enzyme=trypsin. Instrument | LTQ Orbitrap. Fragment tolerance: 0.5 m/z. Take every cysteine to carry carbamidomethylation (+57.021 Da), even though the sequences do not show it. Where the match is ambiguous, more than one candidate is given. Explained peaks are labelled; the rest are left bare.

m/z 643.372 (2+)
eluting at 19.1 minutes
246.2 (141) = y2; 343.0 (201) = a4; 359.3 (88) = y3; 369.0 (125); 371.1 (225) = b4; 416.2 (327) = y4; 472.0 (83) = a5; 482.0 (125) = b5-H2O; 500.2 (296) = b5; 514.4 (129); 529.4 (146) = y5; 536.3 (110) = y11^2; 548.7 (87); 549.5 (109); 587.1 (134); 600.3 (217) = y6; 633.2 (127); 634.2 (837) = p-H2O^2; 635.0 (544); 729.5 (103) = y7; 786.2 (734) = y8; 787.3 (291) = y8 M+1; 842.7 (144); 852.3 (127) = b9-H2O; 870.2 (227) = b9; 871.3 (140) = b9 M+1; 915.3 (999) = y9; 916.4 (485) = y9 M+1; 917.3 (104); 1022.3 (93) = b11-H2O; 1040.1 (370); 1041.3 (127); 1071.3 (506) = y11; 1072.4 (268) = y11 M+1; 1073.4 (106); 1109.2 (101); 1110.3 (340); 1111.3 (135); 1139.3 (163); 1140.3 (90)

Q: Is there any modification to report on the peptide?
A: No, there is none to report.

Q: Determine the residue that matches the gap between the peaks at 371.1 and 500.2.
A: For a gap of 129.1, the match is glutamate (E), with residue mass 129.0.

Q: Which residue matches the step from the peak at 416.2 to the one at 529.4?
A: Taking the difference yields 113.2, in agreement with leucine or isoleucine (L/I), residue mass 113.1.

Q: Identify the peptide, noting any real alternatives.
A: LTGVEGEALGIVK
Reliability: 99%
Could also be: n/a

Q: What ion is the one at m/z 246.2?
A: m/z 246.2 represents y2, namely the last 2 residues (VK), charge 1+.

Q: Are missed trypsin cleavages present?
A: Count: 0.